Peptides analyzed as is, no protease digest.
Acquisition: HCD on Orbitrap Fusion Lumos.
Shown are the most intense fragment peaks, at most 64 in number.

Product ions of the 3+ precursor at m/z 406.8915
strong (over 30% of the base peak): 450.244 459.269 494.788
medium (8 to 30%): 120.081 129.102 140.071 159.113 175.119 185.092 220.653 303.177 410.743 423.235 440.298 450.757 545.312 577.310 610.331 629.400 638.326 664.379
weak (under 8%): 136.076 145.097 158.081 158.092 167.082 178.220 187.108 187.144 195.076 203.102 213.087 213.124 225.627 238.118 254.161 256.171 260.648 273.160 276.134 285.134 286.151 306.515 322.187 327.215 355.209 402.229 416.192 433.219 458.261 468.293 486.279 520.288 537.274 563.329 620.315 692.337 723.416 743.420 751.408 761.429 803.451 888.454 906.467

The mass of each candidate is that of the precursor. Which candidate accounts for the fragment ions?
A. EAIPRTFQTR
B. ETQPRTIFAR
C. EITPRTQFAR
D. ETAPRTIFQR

D, peptide ETAPRTIFQR. Matches (b and y ions) = 2 for A, 3 for B, 2 for C and 10 for D.

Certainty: 99%
Ion assignments: 175.12 is y1, 303.18 is y2, 450.24 is y3, 225.63 is y3^2, 563.33 is y4, 664.38 is y5, 410.74 is y6^2, 459.27 is y7^2, 306.52 is y7^3, 494.79 is y8^2, 545.31 is y9^2, 158.09 is y1-NH3, 286.15 is y2-NH3, 433.22 is y3-NH3, 803.45 is y6-NH3, 402.23 is y6-NH3^2, 450.76 is y7-NH3^2, 486.28 is y8-NH3^2, 213.09 is b2-H2O, 537.27 is b5-H2O, 638.33 is b6-H2O, 751.41 is b7-H2O, 203.10 is a2, 254.16 is int PR, 276.13 is int FQ, 355.21 is int PRT, 468.29 is int PRTI, 743.42 is int PRTIFQ, 120.08 is imm. F